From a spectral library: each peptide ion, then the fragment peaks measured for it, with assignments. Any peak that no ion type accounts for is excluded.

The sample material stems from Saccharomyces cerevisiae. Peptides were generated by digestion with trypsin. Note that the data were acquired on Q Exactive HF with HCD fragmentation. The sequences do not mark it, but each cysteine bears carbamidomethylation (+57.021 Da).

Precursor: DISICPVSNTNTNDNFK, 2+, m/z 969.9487
147.113 10 y(1)
169.134 17 PV-CO internal
197.129 10 PV internal
201.124 93 a(2)
216.098 7 NT internal
229.119 53 b(2)
258.089 5 CP internal
274.121 8 IC internal
284.159 5 PVS internal
294.181 9 y(2)
298.141 100 b(3)-H2O
316.151 39 b(3)
357.162 24 CPV internal
361.154 8 SIC internal
408.226 14 y(3)
411.225 26 b(4)-H2O
523.249 8 y(4)
637.294 13 y(5)
738.345 16 y(6)
852.385 16 y(7)
953.444 11 y(8)
1067.472 12 y(9)
1136.499 6 y(10)-H2O
1137.483 9 y(10)-NH3
1154.510 31 y(10)
1253.567 7 y(11)
1332.606 6 y(12)-H2O
1333.598 10 y(12)-NH3
1350.632 35 y(12)
1493.620 5 y(13)-NH3
1510.673 12 y(13)
Probability correct: 0.99

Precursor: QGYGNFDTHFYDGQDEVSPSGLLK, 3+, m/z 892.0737
186.088 31 b(2)
224.102 11 PSG-H2O internal
239.113 18 TH internal
242.113 14 PSG internal
245.076 12 DE internal
260.197 23 y(2)
331.138 10 b(3)-H2O
332.124 31 b(3)-NH3
335.135 13 YGN internal
349.150 18 b(3)
355.197 27 PSGL internal
389.146 12 b(4)-NH3
430.303 13 y(4)
468.283 14 PSGLL internal
501.208 13 FDTH internal
501.708 19 b(9)-H2O++
502.208 21 b(5)-H2O
503.189 16 b(5)-NH3
517.332 11 y(5)
614.387 100 y(6)
650.258 17 b(6)-NH3
701.421 87 y(7)
764.298 23 b(7)-H2O
800.487 35 y(8)
864.342 10 b(15)-H2O++
865.353 19 b(8)-H2O
928.867 11 b(16)-H2O++
1002.401 12 b(9)-H2O
1003.391 18 b(9)-NH3
1044.561 40 y(10)
1150.454 14 b(10)-NH3
1229.639 22 y(12)
1313.515 11 b(11)-NH3
1428.537 12 b(12)-NH3
1507.739 22 y(14)
1654.777 14 y(15)
Probability correct: 0.99

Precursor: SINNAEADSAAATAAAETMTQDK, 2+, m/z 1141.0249
173.129 76 a(2)
186.088 23 NA internal
201.124 45 b(2)
229.094 97 NN internal
244.129 18 y(2)-H2O
262.140 31 y(2)
297.155 22 b(3)-H2O
300.130 75 NNA internal
315.130 15 NAE internal
315.166 43 b(3)
345.141 31 TQD internal
372.187 29 y(3)-H2O
373.173 39 y(3)-NH3
390.197 25 y(3)
412.189 16 b(4)-NH3
482.237 16 b(5)-H2O
483.227 37 b(5)-NH3
491.248 100 y(4)
500.252 59 b(5)
612.270 16 b(6)-NH3
622.289 63 y(5)
683.307 15 b(7)-NH3
723.335 93 y(6)
834.362 21 y(7)-H2O
852.376 43 y(7)
923.417 72 y(8)
976.439 15 y(9)-H2O
994.454 68 y(9)
1065.497 44 y(10)
1166.528 51 y(11)
1237.584 54 y(12)
1308.617 45 y(13)
1379.639 26 y(14)
1466.664 28 y(15)
1581.692 26 y(16)
1652.730 25 y(17)
1781.751 18 y(18)
Probability correct: 0.99